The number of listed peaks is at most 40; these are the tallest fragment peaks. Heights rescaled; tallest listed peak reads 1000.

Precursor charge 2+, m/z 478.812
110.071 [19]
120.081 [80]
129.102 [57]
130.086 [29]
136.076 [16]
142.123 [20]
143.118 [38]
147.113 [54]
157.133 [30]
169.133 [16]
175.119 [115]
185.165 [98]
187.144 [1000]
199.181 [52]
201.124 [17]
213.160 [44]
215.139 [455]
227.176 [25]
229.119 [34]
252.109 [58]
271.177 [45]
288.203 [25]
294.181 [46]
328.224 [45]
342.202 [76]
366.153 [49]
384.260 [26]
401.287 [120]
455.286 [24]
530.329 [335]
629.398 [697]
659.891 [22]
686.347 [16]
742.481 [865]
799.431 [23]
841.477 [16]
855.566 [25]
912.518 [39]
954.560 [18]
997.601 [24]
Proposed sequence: TLIVEILR, probability 99%
Intensity explained: 86%
Cleavages seen: 7 of 7
Residues whose order the peaks leave open: none
Ions assigned: {"y1": 175.12, "y2": 288.20, "y3": 401.29, "y4": 530.33, "y5": 629.40, "y6": 742.48, "y7": 855.57, "b2": 215.14, "b3": 328.22, "y2-NH3": 271.18, "y3-NH3": 384.26, "a2": 187.14, "int IV-CO": 185.17, "int LI-CO": 199.18, "int VE-CO": 201.12, "int IV": 213.16, "int LI": 227.18, "int VE": 229.12, "int IVE": 342.20, "int LIVE": 455.29}

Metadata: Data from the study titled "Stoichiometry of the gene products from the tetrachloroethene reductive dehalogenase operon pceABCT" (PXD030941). Sample origin: Dehalobacter restrictus. Cleavage enzyme: trypsin. Instrument: Orbitrap Exploris 480; fragmentation: HCD.